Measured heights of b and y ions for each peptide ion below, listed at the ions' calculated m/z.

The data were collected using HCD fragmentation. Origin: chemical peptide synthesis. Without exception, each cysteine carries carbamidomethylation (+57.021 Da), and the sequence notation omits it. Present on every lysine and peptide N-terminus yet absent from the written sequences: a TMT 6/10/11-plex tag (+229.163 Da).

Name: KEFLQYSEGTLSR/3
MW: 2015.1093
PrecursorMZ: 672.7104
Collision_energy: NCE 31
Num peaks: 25
175.119 320 y1
262.151 30 y2
294.218 80 b1^2
358.739 410 b2^2
432.273 380 b3^2
488.815 569 b4^2
533.304 350 y5
552.845 999 b5^2
634.376 410 b6^2
662.347 150 y6
677.892 240 b7^2
716.471 50 b2
742.414 340 b8^2
749.379 430 y7
770.924 160 b9^2
821.448 260 b10^2
863.539 60 b3
877.990 90 b11^2
912.442 529 y8
921.506 240 b12^2
976.623 90 b4
1040.501 330 y9
1104.682 50 b5
1153.585 180 y10
1300.653 110 y11

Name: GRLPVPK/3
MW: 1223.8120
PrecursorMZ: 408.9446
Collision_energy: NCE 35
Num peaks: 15
222.150 310 b2^2
237.168 130 y2^2
278.692 30 b3^2
287.192 30 b1
327.218 70 b4^2
376.276 250 y1
376.753 60 b5^2
425.279 30 b6^2
443.293 40 b2
473.328 999 y2
572.397 30 y3
653.430 10 b4
669.450 70 y4
752.498 50 b5
782.534 10 y5

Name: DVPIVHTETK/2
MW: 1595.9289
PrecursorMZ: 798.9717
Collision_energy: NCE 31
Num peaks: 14
345.197 529 b1
376.276 130 y1
444.266 779 b2
477.323 120 y2
577.343 430 y8^2
626.877 320 y9^2
654.402 300 b4
707.414 300 y4
753.471 340 b5
844.473 549 y5
890.530 110 b6
943.541 350 y6
1153.678 999 y8
1252.746 270 y9